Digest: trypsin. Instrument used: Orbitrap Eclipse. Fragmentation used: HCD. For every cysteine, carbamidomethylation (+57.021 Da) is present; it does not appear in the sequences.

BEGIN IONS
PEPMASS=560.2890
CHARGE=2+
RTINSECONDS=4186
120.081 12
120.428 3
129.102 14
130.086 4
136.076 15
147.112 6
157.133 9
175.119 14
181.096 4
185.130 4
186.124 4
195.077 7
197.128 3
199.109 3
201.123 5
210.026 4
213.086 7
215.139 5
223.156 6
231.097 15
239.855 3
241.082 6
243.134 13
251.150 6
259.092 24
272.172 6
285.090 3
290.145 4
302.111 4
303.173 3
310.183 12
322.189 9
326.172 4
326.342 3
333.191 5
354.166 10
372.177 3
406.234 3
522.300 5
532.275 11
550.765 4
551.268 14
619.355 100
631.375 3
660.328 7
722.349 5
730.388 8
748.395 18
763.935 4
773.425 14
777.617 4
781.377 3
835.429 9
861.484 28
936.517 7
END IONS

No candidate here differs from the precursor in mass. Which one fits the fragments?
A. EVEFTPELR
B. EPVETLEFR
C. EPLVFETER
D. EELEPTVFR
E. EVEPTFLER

Choice D, EELEPTVFR. Matched b and y ions per candidate: 1 for A, 4 for B, 1 for C, 9 for D and 2 for E.

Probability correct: 99%
Peaks accounted for: 175.119: y1+; 322.189: y2+; 522.300: y4+; 619.355: y5+; 310.183: y5++; 748.395: y6+; 861.484: y7+; 259.092: b2+; 372.177: b3+; 730.388: y6-H2O+; 241.082: b2-H2O+; 354.166: b3-H2O+; 231.097: a2+; 181.096: PT-H2O internal; 199.109: PT internal; 201.123: TV internal; 215.139: EL-CO internal; 243.134: EL internal; 120.081: immonium F